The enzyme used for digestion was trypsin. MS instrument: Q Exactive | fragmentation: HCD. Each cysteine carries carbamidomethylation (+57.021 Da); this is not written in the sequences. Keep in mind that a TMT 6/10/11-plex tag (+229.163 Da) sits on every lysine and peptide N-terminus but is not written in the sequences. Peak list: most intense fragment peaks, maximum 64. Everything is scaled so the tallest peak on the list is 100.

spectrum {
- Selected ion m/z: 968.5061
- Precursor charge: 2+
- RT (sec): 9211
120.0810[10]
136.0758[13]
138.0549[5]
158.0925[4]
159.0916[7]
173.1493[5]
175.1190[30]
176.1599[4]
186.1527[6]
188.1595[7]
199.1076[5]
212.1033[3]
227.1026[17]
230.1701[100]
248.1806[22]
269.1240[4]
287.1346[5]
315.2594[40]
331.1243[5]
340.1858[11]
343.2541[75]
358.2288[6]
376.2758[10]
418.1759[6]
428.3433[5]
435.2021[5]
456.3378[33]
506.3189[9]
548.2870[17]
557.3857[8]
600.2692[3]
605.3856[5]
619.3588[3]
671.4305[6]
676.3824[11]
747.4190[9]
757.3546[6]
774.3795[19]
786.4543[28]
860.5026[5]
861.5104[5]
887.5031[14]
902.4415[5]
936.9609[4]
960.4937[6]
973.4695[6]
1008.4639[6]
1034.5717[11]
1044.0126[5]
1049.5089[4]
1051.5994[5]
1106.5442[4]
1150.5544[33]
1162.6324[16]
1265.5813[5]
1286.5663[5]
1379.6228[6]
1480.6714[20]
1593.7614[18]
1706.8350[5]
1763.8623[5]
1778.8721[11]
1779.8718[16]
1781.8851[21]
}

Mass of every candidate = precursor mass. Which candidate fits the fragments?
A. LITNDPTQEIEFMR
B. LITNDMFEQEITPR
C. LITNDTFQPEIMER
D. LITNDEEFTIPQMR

C - LITNDTFQPEIMER. Matched b and y ions: 11 for A, 11 for B, 19 for C and 11 for D.

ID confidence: 99%
Fragment ions: 120.0810 = immonium F, 158.0925 = y1-17, 175.1190 = y1, 199.1076 = int(PE-28), 227.1026 = int(PE), 230.1701 = cleaved tag, 287.1346 = y2-17, 315.2594 = a1, 331.1243 = int(TND), 340.1858 = int(PEI), 343.2541 = b1, 418.1759 = y3-17, 428.3433 = a2, 435.2021 = y3, 456.3378 = b2, 548.2870 = y4, 557.3857 = b3, 600.2692 = int(PEIME), 671.4305 = b4, 757.3546 = y6-17, 774.3795 = y6, 786.4543 = b5, 887.5031 = b6, 902.4415 = y7, 1034.5717 = b7, 1049.5089 = y8, 1150.5544 = y9, 1162.6324 = b8, 1265.5813 = y10, 1379.6228 = y11, 1480.6714 = y12, 1593.7614 = y13